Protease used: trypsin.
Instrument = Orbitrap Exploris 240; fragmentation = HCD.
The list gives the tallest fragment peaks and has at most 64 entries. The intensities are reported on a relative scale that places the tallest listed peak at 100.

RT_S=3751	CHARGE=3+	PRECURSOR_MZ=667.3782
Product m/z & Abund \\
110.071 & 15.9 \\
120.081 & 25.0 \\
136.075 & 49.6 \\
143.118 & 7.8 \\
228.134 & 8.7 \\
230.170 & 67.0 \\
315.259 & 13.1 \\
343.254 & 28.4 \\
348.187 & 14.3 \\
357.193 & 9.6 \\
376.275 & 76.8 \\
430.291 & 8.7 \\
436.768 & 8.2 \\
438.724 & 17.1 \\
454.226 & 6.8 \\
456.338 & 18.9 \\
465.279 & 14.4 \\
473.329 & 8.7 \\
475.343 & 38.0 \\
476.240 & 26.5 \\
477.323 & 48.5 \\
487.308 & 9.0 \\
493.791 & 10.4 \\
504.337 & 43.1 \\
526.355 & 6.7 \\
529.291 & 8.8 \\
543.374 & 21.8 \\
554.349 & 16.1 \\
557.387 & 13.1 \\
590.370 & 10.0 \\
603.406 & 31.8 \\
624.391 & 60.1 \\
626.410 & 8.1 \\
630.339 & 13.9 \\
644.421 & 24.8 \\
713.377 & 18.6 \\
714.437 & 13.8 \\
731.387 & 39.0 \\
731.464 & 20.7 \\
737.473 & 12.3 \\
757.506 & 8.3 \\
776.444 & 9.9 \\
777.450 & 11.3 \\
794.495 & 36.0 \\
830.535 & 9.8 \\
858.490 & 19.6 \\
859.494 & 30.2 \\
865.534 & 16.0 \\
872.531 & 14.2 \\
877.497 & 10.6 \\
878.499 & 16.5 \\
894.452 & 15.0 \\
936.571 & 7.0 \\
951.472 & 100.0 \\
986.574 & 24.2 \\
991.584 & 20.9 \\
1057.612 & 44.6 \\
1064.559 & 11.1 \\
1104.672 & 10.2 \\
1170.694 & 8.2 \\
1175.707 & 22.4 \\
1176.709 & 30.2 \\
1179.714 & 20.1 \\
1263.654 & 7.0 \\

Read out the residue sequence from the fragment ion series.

For precursor m/z 667.3782 and charge 3+: neutral mass 1999.113 Da.

The y-ion series, read from the C-terminus, with a start of 19.018 (water plus a proton):
y1 376.275: +357.257 = K(+229.16)
y2 477.323: +101.048 = T
y3 624.391: +147.068 = F
y4 737.473: +113.082 = L/I
y5 794.495: +57.022 = G
y6 865.534: +71.039 = A
y7 936.571: +71.037 = A
Subtracting the last y ion from MH+: 1063.55 = residues left unassigned

b series, N-terminal residue first, counted from a proton (1.007):
b? 529.291: +528.284 = residues left unassigned
b? 630.339: +101.048 = T
b? 731.387: +101.048 = T
b? 894.452: +163.065 = Y
b? 951.472: +57.020 = G
b? 1064.559: +113.087 = L/I
b? 1263.654: +199.095 = a gap (could be A + Q, in either order)

The steps fix <gap 528.284>TTYGLAAGLFTK(tmt), where a mass stands for residues that they leave open. Leu and Ile weigh the same, so both are written L.

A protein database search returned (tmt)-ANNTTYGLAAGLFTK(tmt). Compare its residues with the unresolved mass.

The gap of 528.284 is (tmt)-ANN, calculated 528.286.
The peptide's calculated mass is 1999.114 Da.

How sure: 99%
Fragment matches: F immonium 120.081, Y immonium 136.075, whole tag 230.170, y1 376.275, y2 477.323, b3 529.291, y3 624.391, b4 630.339, b5-H2O 713.377, b5 731.387, y4 737.473, y5 794.495, y6 865.534, b6 894.452, y7 936.571, b7 951.472, b8 1064.559, b11 1263.654
Looks chimeric with: (tmt)-SIITLDGGALVQVQK(tmt), 3+, precursor 667.41. Ions: y2 504.337, y3 603.406, b4 644.421, y4 731.464, b5 757.506, b6 872.531, b8 986.574, b9 1057.612, b10 1170.694